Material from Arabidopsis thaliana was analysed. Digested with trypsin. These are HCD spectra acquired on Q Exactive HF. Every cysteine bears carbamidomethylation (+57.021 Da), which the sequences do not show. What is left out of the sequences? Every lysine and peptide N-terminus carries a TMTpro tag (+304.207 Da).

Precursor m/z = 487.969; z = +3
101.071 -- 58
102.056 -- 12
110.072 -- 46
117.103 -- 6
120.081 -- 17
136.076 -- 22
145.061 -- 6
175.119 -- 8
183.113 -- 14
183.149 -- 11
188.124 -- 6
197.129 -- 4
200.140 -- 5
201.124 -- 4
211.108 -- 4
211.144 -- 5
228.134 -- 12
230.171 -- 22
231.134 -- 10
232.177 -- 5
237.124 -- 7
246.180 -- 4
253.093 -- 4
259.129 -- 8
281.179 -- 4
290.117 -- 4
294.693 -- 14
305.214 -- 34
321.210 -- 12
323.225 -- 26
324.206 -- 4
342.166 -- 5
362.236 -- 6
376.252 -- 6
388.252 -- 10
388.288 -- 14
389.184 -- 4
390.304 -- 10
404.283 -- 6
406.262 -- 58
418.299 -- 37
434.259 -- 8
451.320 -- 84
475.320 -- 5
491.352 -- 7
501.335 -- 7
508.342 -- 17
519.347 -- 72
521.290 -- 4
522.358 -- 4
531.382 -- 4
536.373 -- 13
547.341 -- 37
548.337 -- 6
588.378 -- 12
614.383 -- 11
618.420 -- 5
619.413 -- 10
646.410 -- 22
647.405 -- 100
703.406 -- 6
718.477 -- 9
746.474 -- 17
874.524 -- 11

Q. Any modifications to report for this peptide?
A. Modifications to report: none.

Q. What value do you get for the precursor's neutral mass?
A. Using (m/z − 1.00728) × 3, the mass is 1460.885 Da.

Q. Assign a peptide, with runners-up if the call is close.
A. LEVLDHK, probability 99%

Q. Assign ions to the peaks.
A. 102.056 Imm-E, 110.072 Imm-H, 294.693 y2++, 305.214 cleaved tag, 390.304 a1, 418.299 b1, 451.320 y1, 519.347 a2, 547.341 b2, 588.378 y2, 618.420 a3, 646.410 b3, 703.406 y3, 874.524 b5

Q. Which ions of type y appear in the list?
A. y1, y2 and y3.

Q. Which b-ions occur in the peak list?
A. b1, b2, b3 and b5.

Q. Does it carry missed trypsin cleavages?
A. None.